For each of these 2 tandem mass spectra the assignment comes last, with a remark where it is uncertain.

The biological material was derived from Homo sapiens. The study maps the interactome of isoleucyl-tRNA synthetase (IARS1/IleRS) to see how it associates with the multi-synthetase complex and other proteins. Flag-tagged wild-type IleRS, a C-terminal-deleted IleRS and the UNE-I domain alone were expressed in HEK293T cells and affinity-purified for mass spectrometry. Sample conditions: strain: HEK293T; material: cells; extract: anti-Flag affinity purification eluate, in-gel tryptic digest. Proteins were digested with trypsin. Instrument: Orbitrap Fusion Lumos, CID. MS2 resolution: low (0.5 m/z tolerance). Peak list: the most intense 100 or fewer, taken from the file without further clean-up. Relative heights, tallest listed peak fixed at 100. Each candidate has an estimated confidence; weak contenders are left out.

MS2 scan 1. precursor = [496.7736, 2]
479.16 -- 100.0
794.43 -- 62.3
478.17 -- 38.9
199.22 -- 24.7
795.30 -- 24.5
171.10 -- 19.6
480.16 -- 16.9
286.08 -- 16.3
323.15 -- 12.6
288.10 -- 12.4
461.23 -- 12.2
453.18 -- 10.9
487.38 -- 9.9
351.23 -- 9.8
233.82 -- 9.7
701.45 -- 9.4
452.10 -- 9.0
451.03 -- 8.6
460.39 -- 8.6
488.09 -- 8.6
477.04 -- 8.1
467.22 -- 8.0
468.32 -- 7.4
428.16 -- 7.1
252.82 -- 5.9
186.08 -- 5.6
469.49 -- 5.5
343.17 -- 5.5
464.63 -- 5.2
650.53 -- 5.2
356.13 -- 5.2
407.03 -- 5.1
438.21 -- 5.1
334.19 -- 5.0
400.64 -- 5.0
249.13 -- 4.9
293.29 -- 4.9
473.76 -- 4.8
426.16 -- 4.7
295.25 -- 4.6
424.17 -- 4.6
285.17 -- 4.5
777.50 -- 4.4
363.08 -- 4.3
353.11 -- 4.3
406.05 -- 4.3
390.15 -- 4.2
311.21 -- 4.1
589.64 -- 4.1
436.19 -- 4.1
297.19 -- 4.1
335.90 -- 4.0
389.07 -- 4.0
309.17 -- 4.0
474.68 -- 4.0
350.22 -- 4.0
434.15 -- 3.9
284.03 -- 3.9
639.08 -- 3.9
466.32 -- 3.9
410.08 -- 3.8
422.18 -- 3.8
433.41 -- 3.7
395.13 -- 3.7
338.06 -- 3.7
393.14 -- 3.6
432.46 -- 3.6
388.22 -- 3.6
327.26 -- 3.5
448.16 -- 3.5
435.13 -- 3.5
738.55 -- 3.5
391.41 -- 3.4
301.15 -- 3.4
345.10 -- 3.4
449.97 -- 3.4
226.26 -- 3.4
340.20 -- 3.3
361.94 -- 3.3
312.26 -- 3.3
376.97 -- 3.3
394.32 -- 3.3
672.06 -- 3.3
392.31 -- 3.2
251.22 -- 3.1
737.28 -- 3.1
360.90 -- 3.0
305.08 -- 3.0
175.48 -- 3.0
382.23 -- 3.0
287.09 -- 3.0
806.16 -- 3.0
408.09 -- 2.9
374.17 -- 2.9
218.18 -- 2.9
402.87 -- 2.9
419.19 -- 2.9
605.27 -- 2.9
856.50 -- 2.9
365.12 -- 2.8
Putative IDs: unassigned
Measured neutral mass: 991.533 Da

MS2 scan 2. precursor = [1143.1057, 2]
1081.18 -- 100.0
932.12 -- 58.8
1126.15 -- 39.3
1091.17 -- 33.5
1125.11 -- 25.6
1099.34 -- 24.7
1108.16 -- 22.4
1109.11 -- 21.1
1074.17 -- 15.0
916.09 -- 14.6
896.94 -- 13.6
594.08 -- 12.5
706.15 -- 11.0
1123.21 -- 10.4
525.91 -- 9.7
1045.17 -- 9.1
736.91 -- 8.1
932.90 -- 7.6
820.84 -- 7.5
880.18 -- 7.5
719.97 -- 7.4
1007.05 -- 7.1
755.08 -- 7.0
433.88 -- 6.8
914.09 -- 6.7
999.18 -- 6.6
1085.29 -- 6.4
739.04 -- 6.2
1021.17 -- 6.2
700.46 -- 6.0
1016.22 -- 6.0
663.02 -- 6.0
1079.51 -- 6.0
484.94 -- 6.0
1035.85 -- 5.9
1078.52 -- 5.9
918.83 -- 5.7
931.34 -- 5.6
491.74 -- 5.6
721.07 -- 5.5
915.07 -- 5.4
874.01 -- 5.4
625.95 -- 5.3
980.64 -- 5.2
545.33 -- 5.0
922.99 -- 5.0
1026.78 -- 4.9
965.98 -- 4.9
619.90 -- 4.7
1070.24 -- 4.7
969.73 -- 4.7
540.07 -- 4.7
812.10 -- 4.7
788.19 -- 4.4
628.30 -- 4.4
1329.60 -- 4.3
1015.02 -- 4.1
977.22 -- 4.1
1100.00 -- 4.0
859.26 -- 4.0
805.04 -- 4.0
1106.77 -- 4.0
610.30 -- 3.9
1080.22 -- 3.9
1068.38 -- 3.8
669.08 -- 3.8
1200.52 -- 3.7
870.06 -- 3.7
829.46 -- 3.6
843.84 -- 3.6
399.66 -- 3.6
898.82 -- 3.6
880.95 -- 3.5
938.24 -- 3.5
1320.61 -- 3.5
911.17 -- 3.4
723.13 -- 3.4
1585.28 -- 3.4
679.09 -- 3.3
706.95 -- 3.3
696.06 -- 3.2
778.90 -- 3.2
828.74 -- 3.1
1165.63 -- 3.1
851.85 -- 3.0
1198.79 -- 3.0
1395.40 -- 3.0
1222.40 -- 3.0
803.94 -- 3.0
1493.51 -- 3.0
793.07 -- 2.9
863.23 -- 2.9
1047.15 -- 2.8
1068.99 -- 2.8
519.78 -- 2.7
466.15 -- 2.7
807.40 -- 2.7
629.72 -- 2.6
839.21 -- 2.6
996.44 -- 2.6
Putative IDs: no peptide assigned
Measured neutral mass: 2284.197 Da